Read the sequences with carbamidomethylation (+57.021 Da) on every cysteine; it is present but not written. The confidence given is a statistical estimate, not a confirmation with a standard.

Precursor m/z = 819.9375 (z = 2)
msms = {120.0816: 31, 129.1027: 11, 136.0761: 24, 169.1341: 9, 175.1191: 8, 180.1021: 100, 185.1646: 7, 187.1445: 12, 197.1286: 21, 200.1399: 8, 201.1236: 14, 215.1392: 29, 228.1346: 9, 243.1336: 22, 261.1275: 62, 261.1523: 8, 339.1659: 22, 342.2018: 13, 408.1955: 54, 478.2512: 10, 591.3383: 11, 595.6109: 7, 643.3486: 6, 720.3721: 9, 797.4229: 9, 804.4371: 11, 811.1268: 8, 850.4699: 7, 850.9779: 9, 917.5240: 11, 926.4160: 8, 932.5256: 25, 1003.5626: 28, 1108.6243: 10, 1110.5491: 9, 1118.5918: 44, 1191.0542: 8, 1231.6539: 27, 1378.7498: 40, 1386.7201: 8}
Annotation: imm F (120.0816), y1-H2O (129.1027), internal IT-CO (187.1445), b2-CH4SO (197.1286), internal IT (215.1392), internal EI (243.1336), b2 (261.1275), internal LVE (342.2018), b3 (408.1955), y4 (478.2512), y5 (591.3383), b6-CH4SO (643.3486), y6 (720.3721), y8 (932.5256), y9 (1003.5626), y10 (1118.5918), y11 (1231.6539), y12 (1378.7498)
Hits: {"LM(+15.99)FLDALVEITETK": "confident"}
Formula: C74H123N15O24S; Matched intensity: 59%; Observed mass: 1637.860 Da; Residues whose order the peaks leave open: L1-M2, L7-V8, T11-K14

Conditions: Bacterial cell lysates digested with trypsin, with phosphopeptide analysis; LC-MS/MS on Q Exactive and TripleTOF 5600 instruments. Sample conditions: organism: Helicobacter pylori. Proteins were digested with trypsin.